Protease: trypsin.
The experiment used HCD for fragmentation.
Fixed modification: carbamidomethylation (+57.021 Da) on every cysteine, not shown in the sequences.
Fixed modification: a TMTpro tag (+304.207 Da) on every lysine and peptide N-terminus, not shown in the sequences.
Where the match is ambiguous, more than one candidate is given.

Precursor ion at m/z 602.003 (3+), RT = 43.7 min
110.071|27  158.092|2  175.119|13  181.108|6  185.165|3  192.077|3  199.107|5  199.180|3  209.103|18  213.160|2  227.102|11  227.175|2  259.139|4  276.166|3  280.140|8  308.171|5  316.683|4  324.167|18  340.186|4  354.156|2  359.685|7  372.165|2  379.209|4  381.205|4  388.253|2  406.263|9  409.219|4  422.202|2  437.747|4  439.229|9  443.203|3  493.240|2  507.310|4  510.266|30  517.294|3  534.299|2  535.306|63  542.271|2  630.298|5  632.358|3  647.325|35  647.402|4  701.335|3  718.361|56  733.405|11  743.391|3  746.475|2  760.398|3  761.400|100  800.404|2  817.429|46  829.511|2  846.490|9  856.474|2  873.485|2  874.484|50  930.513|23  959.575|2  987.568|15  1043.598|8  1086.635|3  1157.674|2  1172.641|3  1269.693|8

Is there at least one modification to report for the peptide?
No modification to report.

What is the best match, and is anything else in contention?
1. TEPELLVAHAYTR, almost certain

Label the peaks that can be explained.
y1 175.119; y2 276.166; y3 439.229; y4 510.266; y5 647.325; y5 2+ 324.167; y6 718.361; y6 2+ 359.685; y7 817.429; y7 2+ 409.219; y8 930.513; y9 1043.598; y10 1172.641; y11 1269.693; b1 406.263; b2 535.306; b3 632.358; b4 761.400; b5 874.484; b6 987.568; b7 1086.635; b8 1157.674; y1-NH3 158.092; y2-NH3 259.139; y3-NH3 422.202; y4-NH3 493.240; y5-NH3 630.298; y6-NH3 701.335; y7-NH3 800.404; b2-H2O 517.294; b4-H2O 743.391; b5-H2O 856.474; a2 507.310; a4 733.405; a5 846.490; a6 959.575; internal AH-CO 181.108; internal LV-CO 185.165; internal EP-CO 199.107; internal LL-CO 199.180; internal AH 209.103; internal LV 213.160; internal EP 227.102; internal LL 227.175; internal AHA 280.140; internal VAH 308.171; internal PEL 340.186; internal HAY 372.165; internal VAHA 379.209; internal AHAY 443.203; Imm-H 110.071

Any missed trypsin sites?
The peptide contains none.

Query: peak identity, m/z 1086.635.
Peak at m/z 1086.635, assigned b7: the first 7 residues (TEPELLV), charge 1+.

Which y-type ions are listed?
y1, y2, y3, y4, y5, y6, y7, y8, y9, y10 and y11.

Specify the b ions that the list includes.
b1, b2, b3, b4, b5, b6, b7 and b8.